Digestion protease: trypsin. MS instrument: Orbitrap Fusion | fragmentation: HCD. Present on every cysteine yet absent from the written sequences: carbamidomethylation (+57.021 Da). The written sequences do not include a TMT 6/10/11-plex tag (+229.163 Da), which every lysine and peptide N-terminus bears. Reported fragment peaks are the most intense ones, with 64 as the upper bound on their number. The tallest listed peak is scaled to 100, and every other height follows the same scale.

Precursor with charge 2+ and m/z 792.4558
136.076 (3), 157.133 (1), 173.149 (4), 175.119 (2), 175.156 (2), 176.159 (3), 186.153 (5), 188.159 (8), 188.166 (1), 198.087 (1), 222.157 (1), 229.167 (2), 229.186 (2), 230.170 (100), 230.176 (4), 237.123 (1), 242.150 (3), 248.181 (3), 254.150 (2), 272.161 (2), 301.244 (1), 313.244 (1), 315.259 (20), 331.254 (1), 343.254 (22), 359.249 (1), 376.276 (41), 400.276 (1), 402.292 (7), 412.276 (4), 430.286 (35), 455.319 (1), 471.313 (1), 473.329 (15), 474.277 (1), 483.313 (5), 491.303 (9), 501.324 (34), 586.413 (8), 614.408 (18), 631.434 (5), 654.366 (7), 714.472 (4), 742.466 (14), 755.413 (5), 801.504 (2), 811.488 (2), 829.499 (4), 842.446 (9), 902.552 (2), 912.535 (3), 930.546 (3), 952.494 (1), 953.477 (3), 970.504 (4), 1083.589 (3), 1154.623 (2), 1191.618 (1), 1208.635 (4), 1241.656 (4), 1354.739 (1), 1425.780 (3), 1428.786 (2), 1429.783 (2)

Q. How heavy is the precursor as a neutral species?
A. 1582.897 Da [(m/z − 1.00728) × 2].

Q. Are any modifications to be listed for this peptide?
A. No, there is none to report.

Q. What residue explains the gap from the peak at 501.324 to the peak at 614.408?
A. Taking the difference yields 113.084, in agreement with leucine or isoleucine (L/I), residue mass 113.084.

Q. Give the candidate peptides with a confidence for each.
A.
  LSALQSTYDK (prob. 0.99)

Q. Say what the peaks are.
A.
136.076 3 immonium Y
157.133 1 none
173.149 4 none
175.119 2 none
175.156 2 none
176.159 3 none
186.153 5 none
188.159 8 none
188.166 1 none
198.087 1 none
222.157 1 none
229.167 2 none
229.186 2 none
230.170 100 cleaved tag
230.176 4 none
237.123 1 none
242.150 3 LQ internal
248.181 3 none
254.150 2 SAL-H2O internal
272.161 2 SAL internal
301.244 1 none
313.244 1 none
315.259 20 a1
331.254 1 none
343.254 22 b1
359.249 1 y1-NH3
376.276 41 y1
400.276 1 none
402.292 7 a2
412.276 4 b2-H2O
430.286 35 b2
455.319 1 none
471.313 1 none
473.329 15 a3
474.277 1 y2-NH3
483.313 5 b3-H2O
491.303 9 y2
501.324 34 b3
586.413 8 a4
614.408 18 b4
631.434 5 none
654.366 7 y3
714.472 4 a5
742.466 14 b5
755.413 5 y4
801.504 2 a6
811.488 2 b6-H2O
829.499 4 b6
842.446 9 y5
902.552 2 a7
912.535 3 b7-H2O
930.546 3 b7
952.494 1 y6-H2O
953.477 3 y6-NH3
970.504 4 y6
1083.589 3 y7
1154.623 2 y8
1191.618 1 b9-NH3
1208.635 4 b9
1241.656 4 y9
1354.739 1 none
1425.780 3 none
1428.786 2 none
1429.783 2 none

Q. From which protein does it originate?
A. Early endosome antigen 1 (Eea1, A0A8I6AIN6), residues 1161 to 1170.

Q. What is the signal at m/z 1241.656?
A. Ion: y9. m/z: 1241.656. Corresponds to the last 9 residues (SALQSTYDK), charge 1+.